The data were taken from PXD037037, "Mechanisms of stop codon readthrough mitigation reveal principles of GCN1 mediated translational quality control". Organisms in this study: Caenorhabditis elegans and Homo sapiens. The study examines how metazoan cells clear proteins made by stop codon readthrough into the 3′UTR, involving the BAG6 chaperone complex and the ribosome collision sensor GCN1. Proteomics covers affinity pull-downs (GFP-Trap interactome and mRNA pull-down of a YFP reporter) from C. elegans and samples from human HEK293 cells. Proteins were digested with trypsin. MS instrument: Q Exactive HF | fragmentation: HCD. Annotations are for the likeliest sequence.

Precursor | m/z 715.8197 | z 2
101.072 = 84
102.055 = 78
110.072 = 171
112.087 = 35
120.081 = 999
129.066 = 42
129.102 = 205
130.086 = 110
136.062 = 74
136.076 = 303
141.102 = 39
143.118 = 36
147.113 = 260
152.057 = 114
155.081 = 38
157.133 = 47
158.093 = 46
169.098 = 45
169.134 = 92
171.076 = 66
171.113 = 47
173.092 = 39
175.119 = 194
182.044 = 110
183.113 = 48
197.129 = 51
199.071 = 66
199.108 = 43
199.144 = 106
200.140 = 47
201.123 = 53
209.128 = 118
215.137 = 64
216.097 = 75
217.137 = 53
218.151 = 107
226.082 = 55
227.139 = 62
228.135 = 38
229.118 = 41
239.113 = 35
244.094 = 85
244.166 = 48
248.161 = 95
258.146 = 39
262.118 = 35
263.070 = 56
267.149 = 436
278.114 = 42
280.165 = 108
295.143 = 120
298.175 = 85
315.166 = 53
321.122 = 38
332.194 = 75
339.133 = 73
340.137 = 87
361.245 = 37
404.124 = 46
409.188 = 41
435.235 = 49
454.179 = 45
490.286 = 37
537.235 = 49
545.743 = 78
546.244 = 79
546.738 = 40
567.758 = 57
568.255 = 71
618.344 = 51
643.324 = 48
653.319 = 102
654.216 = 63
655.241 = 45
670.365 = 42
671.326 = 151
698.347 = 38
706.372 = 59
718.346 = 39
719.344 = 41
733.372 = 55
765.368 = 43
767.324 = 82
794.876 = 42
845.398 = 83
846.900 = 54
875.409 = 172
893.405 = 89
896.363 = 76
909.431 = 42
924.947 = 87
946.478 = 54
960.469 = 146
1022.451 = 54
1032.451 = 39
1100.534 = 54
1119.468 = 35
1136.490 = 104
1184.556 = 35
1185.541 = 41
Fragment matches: y(1) (147.113), y(2) (248.161), y(3) (361.245), y(4) (490.286), y(5) (618.344), y(6) (733.372), y(7) (893.405), y(8) (1022.451), y(9) (1136.490), b(2) (295.143), b(3) (409.188), y(1)-H2O (129.102), y(1)-NH3 (130.086), y(9)-NH3 (1119.468), a(2) (267.149), internal NEC(cam) (404.124), Q immonium (101.072), E immonium (102.055), F immonium (120.081)
Candidate sequences:
1. FFNEC(cam)DQELTK | secure, 99%
Mods: carbamidomethylation on C5 | Formula: C62H91N15O22S | Precursor mass error: +4.5 ppm | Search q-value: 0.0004